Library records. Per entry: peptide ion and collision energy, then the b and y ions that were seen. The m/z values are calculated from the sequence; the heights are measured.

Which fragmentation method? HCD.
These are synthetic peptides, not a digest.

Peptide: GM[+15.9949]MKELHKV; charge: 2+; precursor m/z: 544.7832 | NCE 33
205.064 455 b2+
246.181 999 y2+
383.240 277 y3+
442.755 214 y7++
486.244 827 b8++
496.324 215 y4+
625.367 200 y5+
706.326 170 b6+
753.462 494 y6+
843.385 434 b7+
884.502 390 y7+

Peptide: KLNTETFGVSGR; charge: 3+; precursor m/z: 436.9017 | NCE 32
160.090 8 y3++
175.119 91 y1+
209.624 16 y4++
232.140 70 y2+
242.186 12 b2+
293.663 5 b5++
311.669 16 y6++
319.172 596 y3+
344.187 15 b6++
356.229 27 b3+
418.241 233 y4+
457.277 63 b4+
475.262 999 y5+
586.320 97 b5+
622.331 213 y6+
687.367 160 b6+
723.378 65 y7+
834.436 9 b7+
891.457 43 b8+

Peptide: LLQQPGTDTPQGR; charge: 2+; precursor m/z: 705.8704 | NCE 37
175.119 29 y1+
227.175 137 b2+
355.234 146 b3+
360.199 11 y3+
457.252 190 y4+
464.728 72 y9++
483.293 25 b4+
558.299 455 y5+
673.326 64 y6+
774.374 39 y7+
831.396 106 y8+
928.448 999 y9+
1056.507 69 y10+
1184.565 28 y11+
1297.650 2 y12+

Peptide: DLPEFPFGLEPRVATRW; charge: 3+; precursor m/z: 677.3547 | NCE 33
205.097 6 y1+
229.118 62 b2+
326.171 14 b3+
443.256 193 y7++
455.214 19 b4+
462.246 2 y3+
507.778 11 y8++
533.283 10 y4+
564.320 10 y9++
592.830 66 y10++
632.352 6 y5+
666.365 93 y11++
714.891 999 y12++
788.425 494 y13++
852.946 184 y14++
885.505 18 y7+
901.473 250 y15++

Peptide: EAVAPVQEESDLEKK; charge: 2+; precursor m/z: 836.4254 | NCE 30
147.113 39 y1+
201.087 446 b2+
275.208 97 y2+
300.155 485 b3+
371.193 88 b4+
404.250 21 y3+
468.245 21 b5+
517.334 86 y4+
553.272 37 y9++
602.806 35 y10++
632.361 32 y5+
651.333 711 y11++
686.851 347 y12++
719.393 92 y6+
736.386 31 y13++
848.436 105 y7+
977.479 139 y8+
1105.537 215 y9+
1204.606 100 y10+
1301.658 999 y11+
1372.695 191 y12+
1471.764 29 y13+

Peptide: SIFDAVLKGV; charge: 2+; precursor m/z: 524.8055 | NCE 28
118.086 29 y1+
175.108 101 y2+
201.123 574 b2+
293.700 4 y6++
303.203 304 y3+
348.192 58 b3+
416.287 289 y4+
424.747 185 y8++
463.219 42 b4+
481.289 8 y9++
515.355 164 y5+
534.256 51 b5+
586.392 328 y6+
633.324 44 b6+
701.419 363 y7+
746.408 18 b7+
848.488 999 y8+
931.525 26 b9+
961.572 3 y9+

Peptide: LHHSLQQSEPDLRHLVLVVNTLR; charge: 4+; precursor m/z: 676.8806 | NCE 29
175.119 147 y1+
251.150 331 b2+
252.150 28 y4++
288.203 62 y2+
358.696 75 b6++
388.209 84 b3+
422.725 148 b7++
466.241 158 b8++
503.294 137 y4+
530.762 147 b9++
549.002 58 y14+++
560.285 93 b14+++
588.325 102 b5+
597.980 60 b15+++
602.362 289 y5+
631.003 151 b16+++
668.697 65 b17+++
701.430 235 y6+
716.384 138 b6+
716.959 418 y12++
773.104 55 y20+++
814.515 343 y7+
818.791 289 y21+++
822.999 999 y14++
839.924 116 b14++
887.520 135 y15++
896.466 125 b15++
913.583 56 y8+
931.036 199 y16++
946.000 81 b16++
995.066 142 y17++
1002.542 103 b17++
1060.517 57 b9+

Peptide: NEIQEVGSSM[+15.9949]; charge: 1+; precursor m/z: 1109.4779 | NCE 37
166.053 220 y1+
244.093 999 b2+
253.085 302 y2+
340.117 35 y3+
357.177 624 b3+
485.235 84 b4+
496.207 43 y5+
614.278 88 b5+